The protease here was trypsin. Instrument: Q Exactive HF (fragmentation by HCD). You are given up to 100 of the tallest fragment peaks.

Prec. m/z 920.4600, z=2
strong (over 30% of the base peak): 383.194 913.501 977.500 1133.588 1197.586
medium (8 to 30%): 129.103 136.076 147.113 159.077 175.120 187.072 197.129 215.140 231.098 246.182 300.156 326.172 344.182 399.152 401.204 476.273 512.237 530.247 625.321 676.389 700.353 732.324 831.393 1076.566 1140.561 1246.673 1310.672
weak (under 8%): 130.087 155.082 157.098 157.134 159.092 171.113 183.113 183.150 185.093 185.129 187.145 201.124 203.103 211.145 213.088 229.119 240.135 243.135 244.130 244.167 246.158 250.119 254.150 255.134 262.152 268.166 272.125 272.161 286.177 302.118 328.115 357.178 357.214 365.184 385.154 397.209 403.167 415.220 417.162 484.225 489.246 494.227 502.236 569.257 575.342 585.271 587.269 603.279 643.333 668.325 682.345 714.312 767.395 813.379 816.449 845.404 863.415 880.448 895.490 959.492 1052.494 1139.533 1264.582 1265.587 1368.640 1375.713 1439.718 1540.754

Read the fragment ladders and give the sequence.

A precursor at m/z 920.4600 with charge 2+ means a neutral mass of 1838.905 Da.

y-ion series, C-terminus onward, starting at 19.018 (water plus a proton):
y1 147.113: +128.095 = K
y2 246.182: +99.069 = V
y4 476.273: +230.091 = a gap (could be E + T, or M + V, in either order)
y5 575.342: +99.069 = V
y6 676.389: +101.047 = T
y8 880.448: +204.059 = a gap (could be C + T, or G + M(+15.99), in either order)
y9 977.500: +97.052 = P
y10 1140.561: +163.061 = Y
y11 1197.586: +57.025 = G
y12 1310.672: +113.086 = L/I
y13 1439.718: +129.046 = E
y14 1540.754: +101.036 = T
Final y -> MH+: 299.16 = a gap (could be L/I + W, in either order)

We read the b series from the N-terminus, starting from a proton (1.007):
b? 187.072: +186.065 = a gap (could be W, or A + D, or E + G, in either order)
b? 300.156: +113.084 = L/I
b? 401.204: +101.048 = T
b? 530.247: +129.043 = E
b? 643.333: +113.086 = L/I
b? 700.353: +57.020 = G
b? 863.415: +163.062 = Y
b? 1265.587: +402.172 = an unread stretch

What the steps support is <186.065>LTELGYP<204.059>TV<230.091>VK; they leave the rest open. Any L could be I.

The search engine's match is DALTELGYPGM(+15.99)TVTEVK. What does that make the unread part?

DA weighs 186.064, for the gap of 186.065.
GM(+15.99) weighs 204.057, for the gap of 204.059.
TE weighs 230.090, for the gap of 230.091.
Its calculated mass is 1838.897 Da, and the precursor gives 1838.905.

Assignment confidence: 98%
Annotation: 129.103 -> y1-H2O | 130.087 -> y1-NH3 | 136.076 -> imm(Y) | 147.113 -> y1 | 155.082 -> int. PG | 157.134 -> int. AL-CO | 159.077 -> a2 | 171.113 -> int. LG | 183.113 -> int. TV-H2O | 185.129 -> int. AL | 187.072 -> b2 | 187.145 -> int. LT-CO | 197.129 -> int. LT-H2O | 201.124 -> int. TV | 203.103 -> int. TE-CO | 213.088 -> int. TE-H2O | 215.140 -> int. LT | 229.119 -> int. EV | 231.098 -> int. TE | 243.135 -> int. EL | 246.182 -> y2 | 268.166 -> int. ALT-H2O | 272.161 -> a3 | 286.177 -> int. ALT | 300.156 -> b3 | 302.118 -> int. PGM(+15.99) | 326.172 -> int. LTE-H2O | 344.182 -> int. LTE | 357.214 -> y3-H2O | 383.194 -> b4-H2O | 401.204 -> b4 | 403.167 -> int. PGM(+15.99)T | 415.220 -> int. ALTE | 476.273 -> y4 | 502.236 -> int. PGM(+15.99)TV | 512.237 -> b5-H2O | 530.247 -> b5 | 575.342 -> y5 | 603.279 -> int. PGM(+15.99)TVT | 625.321 -> b6-H2O | 643.333 -> b6 | 676.389 -> y6 | 682.345 -> b7-H2O | 700.353 -> b7 | 816.449 -> y8-CH4SO | 845.404 -> b8-H2O | 863.415 -> b8 | 880.448 -> y8 | 913.501 -> y9-CH4SO | 959.492 -> y9-H2O | 977.500 -> y9 | 1076.566 -> y10-CH4SO | 1133.588 -> y11-CH4SO | 1140.561 -> y10 | 1197.586 -> y11 | 1246.673 -> y12-CH4SO | 1265.587 -> b12 | 1310.672 -> y12 | 1375.713 -> y13-CH4SO | 1439.718 -> y13 | 1540.754 -> y14